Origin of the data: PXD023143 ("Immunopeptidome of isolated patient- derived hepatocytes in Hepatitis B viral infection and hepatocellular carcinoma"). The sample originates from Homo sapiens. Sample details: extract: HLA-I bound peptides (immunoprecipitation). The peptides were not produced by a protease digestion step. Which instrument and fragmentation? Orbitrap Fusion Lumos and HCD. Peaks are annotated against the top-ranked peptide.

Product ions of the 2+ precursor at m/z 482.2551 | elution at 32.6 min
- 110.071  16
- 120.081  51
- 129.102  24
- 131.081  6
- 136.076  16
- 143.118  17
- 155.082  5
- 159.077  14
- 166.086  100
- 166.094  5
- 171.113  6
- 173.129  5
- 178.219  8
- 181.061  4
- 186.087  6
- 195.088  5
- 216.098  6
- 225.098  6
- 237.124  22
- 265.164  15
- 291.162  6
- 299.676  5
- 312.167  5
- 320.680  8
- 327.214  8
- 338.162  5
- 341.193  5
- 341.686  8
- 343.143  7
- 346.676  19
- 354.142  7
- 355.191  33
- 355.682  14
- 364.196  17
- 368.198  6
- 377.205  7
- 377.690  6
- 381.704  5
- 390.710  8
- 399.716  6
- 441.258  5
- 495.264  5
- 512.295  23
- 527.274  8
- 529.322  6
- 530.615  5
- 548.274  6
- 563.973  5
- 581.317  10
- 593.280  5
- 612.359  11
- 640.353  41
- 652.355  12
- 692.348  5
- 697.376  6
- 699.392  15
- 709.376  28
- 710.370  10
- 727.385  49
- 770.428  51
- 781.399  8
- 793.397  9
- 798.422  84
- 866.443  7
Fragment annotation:
166.086,y(1) +F
237.124,y(2) +A
793.397,y(7)
171.113,b(2) +AV
327.214,b(3) +R
512.295,b(5) +GQ
640.353,b(6) +Q
320.680,b(6)(2+)
727.385,b(7) +S
364.196,b(7)(2+)
798.422,b(8) +A
399.716,b(8)(2+)
495.264,b(5)-NH3
312.167,b(6)-NH3(2+)
709.376,b(7)-H2O
355.191,b(7)-H2O(2+)
355.682,b(7)-NH3(2+)
781.399,b(8)-NH3
390.710,b(8)-H2O(2+)
143.118,a(2)
612.359,a(6)
699.392,a(7)
770.428,a(8)
131.081,int. SA-CO
159.077,int. SA
186.087,int. GQ
216.098,int. QS
441.258,int. VRGQ
120.081,Imm-F
Ranking:
1. AVRGQQSAF 0.99
Formula: C41H66N14O13 | Monoisotopic mass: 962.4934 Da | Explained intensity: 70% | Bonds covered: 6 of 8 | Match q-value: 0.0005 | Protein's organism: Homo sapiens | Stretches of unproven order: A1-V2, G4-Q5